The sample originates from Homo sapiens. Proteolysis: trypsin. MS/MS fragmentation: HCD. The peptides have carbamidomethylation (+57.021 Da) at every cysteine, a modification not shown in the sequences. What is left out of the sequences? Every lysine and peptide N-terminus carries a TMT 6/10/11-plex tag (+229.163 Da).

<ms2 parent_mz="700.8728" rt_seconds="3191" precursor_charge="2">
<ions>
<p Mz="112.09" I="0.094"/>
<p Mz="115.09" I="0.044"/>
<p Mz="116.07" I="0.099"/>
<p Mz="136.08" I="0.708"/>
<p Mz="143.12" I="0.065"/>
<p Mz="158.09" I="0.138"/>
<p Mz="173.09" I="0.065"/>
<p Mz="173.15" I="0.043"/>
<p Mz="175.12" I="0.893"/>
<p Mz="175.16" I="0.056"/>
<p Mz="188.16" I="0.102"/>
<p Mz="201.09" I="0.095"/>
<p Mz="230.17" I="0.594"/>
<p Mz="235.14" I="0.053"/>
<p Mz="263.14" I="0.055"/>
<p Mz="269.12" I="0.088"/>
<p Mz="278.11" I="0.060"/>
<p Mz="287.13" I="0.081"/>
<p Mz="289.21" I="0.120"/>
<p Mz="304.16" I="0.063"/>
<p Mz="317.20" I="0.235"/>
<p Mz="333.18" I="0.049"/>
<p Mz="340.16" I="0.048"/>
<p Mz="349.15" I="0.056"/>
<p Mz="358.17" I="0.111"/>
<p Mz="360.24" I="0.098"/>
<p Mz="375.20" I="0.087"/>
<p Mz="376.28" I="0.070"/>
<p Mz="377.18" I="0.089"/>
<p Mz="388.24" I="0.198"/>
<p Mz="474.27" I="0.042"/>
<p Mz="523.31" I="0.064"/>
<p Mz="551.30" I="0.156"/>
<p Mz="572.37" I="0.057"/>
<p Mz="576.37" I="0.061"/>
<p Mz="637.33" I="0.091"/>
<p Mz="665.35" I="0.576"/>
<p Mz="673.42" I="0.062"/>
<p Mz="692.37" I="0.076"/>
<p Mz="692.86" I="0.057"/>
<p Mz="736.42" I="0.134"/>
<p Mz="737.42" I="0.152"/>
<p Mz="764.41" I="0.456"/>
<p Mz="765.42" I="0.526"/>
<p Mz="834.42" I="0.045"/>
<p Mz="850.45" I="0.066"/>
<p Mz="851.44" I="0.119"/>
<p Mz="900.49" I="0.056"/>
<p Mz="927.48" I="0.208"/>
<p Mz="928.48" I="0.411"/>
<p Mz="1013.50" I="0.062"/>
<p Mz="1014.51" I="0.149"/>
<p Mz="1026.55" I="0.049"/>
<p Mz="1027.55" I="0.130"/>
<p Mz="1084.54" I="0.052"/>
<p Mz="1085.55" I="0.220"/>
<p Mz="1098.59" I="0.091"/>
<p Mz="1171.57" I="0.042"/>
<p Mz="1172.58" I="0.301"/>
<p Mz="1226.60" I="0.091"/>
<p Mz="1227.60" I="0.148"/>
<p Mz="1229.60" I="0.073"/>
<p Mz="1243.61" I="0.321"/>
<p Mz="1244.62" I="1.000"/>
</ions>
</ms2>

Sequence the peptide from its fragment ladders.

A precursor at m/z 700.8728 with charge 2+ means a neutral mass of 1399.731 Da.

y series, C-terminal end first, starting from the mass of water plus a proton (19.018):
y1 175.12: +156.10 = R
y2 304.16: +129.04 = E
y3 375.20: +71.04 = A
y4 474.27: +99.07 = V
y5 637.33: +163.06 = Y
y7 850.45: +213.12 = a gap that fits G + R, or N + V (order open)
y8 1013.50: +163.05 = Y
y9 1084.54: +71.04 = A
Gap between the last y ion and the whole peptide (MH+): 316.20 = S with the terminal +229.16

From a start of one proton (1.007), the b ions read from the N-terminal end:
b1 317.20: +316.19 = S with the terminal +229.16
b2 388.24: +71.04 = A
b3 551.30: +163.06 = Y
b4 665.35: +114.05 = N
b5 764.41: +99.06 = V
b6 927.48: +163.07 = Y
b7 1026.55: +99.07 = V
What remains between the final b ion and the whole peptide (MH+, less water)? 356.18 = a stretch that the mass alone does not identify

The peptide in the match is SAYNVYVAER, at 1399.730 Da by calculation.

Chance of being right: 0.99
Interpreted peaks:
ion	m/z
y1	175.12
y2	304.16
y3	375.20
y4	474.27
y5	637.33
y7	850.45
y8	1013.50
y9	1084.54
b1	317.20
b2	388.24
b3	551.30
b4	665.35
b5	764.41
b6	927.48
b7	1026.55
y1-NH3	158.09
y2-NH3	287.13
y3-NH3	358.17
a1	289.21
a2	360.24
a3	523.31
a5	736.42
internal AE-CO	173.09
internal AE	201.09
internal VY-CO	235.14
internal VY	263.14
internal YN	278.11
internal AYN	349.15
internal YNV	377.18
immonium R-NH3	112.09
immonium Y	136.08
intact tag	230.17